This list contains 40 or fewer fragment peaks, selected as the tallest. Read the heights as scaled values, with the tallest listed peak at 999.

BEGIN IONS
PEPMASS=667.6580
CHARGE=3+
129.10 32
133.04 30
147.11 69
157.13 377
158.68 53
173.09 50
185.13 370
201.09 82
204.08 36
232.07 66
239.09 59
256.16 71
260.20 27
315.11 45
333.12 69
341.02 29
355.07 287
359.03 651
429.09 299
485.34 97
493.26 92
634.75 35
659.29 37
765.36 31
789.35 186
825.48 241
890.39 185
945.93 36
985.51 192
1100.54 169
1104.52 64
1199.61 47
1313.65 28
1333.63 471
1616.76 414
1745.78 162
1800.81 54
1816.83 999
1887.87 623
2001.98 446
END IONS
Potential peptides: {"IAAESSENVDC(cam)PENPKIK": 0.99}
Mods: carbamidomethylation on C11
Chemical formula: C83H137N23O32S
Calculated mass: 1999.9521 Da
Precursor error: +0.0 ppm
Explained intensity: 57%
Backbone bonds with an ion: 13 of 17
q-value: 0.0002
Source protein: Leucine-rich repeat flightless-interacting protein 1 (LRRFIP1, Q32MZ4)
Residues: 634-651
Protein's organism: Homo sapiens
Assigned peaks: y1-H2O (129.10), immonium C(cam) (133.04), y1 (147.11), a2 (157.13), int(AE-CO) (173.09), b2 (185.13), int(AE) (201.09), b3 (256.16), y2 (260.20), y4 (485.34), y8++ (493.26), y13++ (765.36), y7 (825.48), y8 (985.51), y9 (1100.54), y10 (1199.61), y11 (1313.65), y14 (1616.76), y15 (1745.78), y16 (1816.83), y17 (1887.87)

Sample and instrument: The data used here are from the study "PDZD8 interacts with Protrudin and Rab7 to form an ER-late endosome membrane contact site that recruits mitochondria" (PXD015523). Taxon: Homo sapiens. Sample details: strain: HCT116; material: cells; treatment: DSP crosslinking; extract: immunoprecipitation, on-bead tryptic digest. The sample was digested using trypsin. For these measurements the instrument was Q Exactive Plus. Peaks come from MaxQuant's processed lists, in which most multiply charged fragments are given as 1+.